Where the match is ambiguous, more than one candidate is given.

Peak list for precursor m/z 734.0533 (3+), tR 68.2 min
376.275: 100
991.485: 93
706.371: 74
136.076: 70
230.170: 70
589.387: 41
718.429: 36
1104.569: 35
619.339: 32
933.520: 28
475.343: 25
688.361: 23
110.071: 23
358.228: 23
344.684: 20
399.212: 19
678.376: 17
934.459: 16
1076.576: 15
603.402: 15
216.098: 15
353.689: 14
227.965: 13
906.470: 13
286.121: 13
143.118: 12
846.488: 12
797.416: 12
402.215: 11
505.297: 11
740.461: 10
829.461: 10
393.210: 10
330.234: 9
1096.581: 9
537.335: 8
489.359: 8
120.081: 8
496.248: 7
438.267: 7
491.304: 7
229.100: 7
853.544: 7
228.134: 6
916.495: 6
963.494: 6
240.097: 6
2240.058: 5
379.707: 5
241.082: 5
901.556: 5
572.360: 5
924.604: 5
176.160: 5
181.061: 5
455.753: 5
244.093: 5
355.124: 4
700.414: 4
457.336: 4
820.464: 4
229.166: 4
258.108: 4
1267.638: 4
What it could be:
#1 [TMT6plex]-QFNSPMGLYSQENVK[TMT6plex] (99%)
PTMs: a TMT 6/10/11-plex tag on the N-terminus and a TMT 6/10/11-plex tag on K15
Molecular formula: C92[13C]8H156N22[15N]2O29S
Calculated monoisotopic mass: 2199.1400 Da
Intensity explained: 76%
Bond coverage: 13 of 14
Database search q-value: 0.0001
Precursor neutral mass: 2199.138 Da
Order not fixed by the main ion series: P5-M6
Assigned peaks:
ion	m/z
imm(F)	120.081
imm(Y)	136.076
internal SQ	216.098
internal PM	229.100
tag ion	230.170
internal QE-H2O	240.097
internal EN	244.093
internal QE	258.108
internal PMG	286.121
a1	330.234
b1	358.228
y1	376.275
y2-H2O	457.336
y2	475.343
b2	505.297
y3-NH3	572.360
y3	589.387
b3	619.339
a4	678.376
b4-H2O	688.361
y4-H2O	700.414
b4	706.371
y4	718.429
y5-NH3	829.461
y5	846.488
a6	906.470
y6-NH3	916.495
y6	933.520
b6	934.459
a7	963.494
b7	991.485
a8	1076.576
y7	1096.581
b8	1104.569
b9	1267.638

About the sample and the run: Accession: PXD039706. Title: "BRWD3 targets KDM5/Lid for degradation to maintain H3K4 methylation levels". The sample under study is from Drosophila melanogaster. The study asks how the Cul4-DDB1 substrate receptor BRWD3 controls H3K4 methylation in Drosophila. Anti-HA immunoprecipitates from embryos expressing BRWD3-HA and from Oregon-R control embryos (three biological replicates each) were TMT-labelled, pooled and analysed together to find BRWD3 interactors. The digestion used trypsin. Data were collected with HCD fragmentation on Orbitrap Fusion.